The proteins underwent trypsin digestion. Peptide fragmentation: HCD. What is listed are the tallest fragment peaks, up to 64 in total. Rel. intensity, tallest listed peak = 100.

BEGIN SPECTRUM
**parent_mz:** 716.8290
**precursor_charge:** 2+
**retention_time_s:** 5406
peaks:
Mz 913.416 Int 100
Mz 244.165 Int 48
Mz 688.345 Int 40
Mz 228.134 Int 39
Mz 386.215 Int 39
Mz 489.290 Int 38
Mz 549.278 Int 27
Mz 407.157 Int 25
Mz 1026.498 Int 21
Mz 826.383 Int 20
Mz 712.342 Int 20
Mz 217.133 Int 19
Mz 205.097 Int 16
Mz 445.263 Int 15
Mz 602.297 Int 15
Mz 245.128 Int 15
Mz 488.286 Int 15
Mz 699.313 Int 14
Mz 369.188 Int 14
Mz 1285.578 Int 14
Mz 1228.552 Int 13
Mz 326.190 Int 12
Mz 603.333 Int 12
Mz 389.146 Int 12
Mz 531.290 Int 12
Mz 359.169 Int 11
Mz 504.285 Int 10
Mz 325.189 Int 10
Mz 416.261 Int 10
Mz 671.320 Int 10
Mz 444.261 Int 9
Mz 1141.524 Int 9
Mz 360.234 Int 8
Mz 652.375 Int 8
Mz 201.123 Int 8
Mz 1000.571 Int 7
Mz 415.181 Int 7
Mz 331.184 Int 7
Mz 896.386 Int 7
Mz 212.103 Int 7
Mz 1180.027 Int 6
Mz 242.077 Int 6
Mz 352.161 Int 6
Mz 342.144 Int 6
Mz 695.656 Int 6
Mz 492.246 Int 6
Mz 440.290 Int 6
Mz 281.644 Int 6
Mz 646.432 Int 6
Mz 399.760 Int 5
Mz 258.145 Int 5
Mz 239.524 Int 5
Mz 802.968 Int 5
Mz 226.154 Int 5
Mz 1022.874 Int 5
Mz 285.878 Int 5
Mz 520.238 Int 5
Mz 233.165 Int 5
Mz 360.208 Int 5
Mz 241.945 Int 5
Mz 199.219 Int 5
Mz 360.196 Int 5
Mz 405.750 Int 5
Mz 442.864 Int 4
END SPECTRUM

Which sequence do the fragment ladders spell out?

Precursor (2+) at m/z 716.8290: neutral mass 1431.643 Da.

y ladder, read from the C-terminal end, beginning with water plus a proton (19.018):
y ion 386.215: +367.197 = a gap of unknown composition
y ion 549.278: +163.063 = Y
y ion 712.342: +163.064 = Y
y ion 826.383: +114.041 = N
y ion 913.416: +87.033 = S
y ion 1026.498: +113.082 = L/I
y ion 1141.524: +115.026 = D
y ion 1228.552: +87.028 = S
y ion 1285.578: +57.026 = G
Gap from the last y ion to MH+: 147.07 = F

The b ions, taken from the N-terminus, build up from a proton (1.007):
b2 205.097: +204.090 = a gap that could be F + G
b4 407.157: +202.060 = a gap that could be A + M, or C + V, or D + S
b5 520.238: +113.081 = L/I

Together the steps give FGSDLSNYY<gap 367.197>, with each open stretch written as its mass. Each L may be isoleucine.

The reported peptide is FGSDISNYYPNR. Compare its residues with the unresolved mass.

The gap of 367.197 is PNR, calculated 367.197.
Total: 1431.642 Da calculated, 1431.643 Da from the precursor.

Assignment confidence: very high, 99%
Fragment ions: b2 at 205.097; y3-NH3 at 369.188; y3 at 386.215; b4-H2O at 389.146; b4 at 407.157; a5 at 492.246; b5 at 520.238; y4 at 549.278; y5 at 712.342; y6 at 826.383; y7-NH3 at 896.386; y7 at 913.416; y8 at 1026.498; y9 at 1141.524; y10 at 1228.552; y11 at 1285.578